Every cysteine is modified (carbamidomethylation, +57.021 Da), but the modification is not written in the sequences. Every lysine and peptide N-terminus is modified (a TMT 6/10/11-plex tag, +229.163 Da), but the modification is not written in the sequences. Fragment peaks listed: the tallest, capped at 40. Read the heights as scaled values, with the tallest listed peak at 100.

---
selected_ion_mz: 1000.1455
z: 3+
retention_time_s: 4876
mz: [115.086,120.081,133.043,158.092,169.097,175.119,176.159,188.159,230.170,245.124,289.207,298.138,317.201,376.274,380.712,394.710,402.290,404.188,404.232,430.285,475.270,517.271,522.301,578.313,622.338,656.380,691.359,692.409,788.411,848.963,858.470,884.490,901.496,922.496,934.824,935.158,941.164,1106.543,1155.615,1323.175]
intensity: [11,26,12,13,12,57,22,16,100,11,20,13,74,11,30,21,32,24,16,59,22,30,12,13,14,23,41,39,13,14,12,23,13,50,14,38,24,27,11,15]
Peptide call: SLPELDRDKS[Phospho]DS[Phospho]DTEGLLFSR
ID confidence: 0.99
Molecular formula: C116[13C]8H204N30[15N]2O49P2; Monoisotopic mass: 2997.4139 Da; Mass error: +0.2 ppm; Bond coverage: 9 of 20; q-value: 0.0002; Protein match: Band 4.1-like protein 1 (EPB41L1, Q9H4G0); Protein positions: 639-659; Order not fixed by the main ion series: P3-E4, L5-D6, R7-D8, K9-D13, T14-E15, G16-L17, L18-S20
Ion assignments: {"Imm-F": 120.081, "y1-NH3": 158.092, "y1": 175.119, "tag ion": 230.170, "y2-NH3": 245.124, "a1": 289.207, "b1": 317.201, "a2": 402.290, "b2": 430.285, "y4": 522.301, "b8^2+": 578.313, "b4": 656.380, "y6": 692.409, "b11-H3PO4^2+": 848.963, "b6": 884.490, "y8": 922.496, "y10-H3PO4": 1106.543, "b8": 1155.615}

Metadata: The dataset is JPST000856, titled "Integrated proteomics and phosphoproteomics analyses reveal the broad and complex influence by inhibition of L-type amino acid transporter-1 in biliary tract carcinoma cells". Source organism: Homo sapiens. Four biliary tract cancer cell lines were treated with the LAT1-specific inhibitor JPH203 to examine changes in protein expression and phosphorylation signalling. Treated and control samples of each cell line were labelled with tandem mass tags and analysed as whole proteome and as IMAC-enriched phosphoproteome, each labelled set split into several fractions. Sample conditions: strain: KKU-100; material: biliary tract cancer cells; extract: IMAC phosphopeptide enrichment. The digesting enzyme was trypsin. MS/MS acquired on Q Exactive.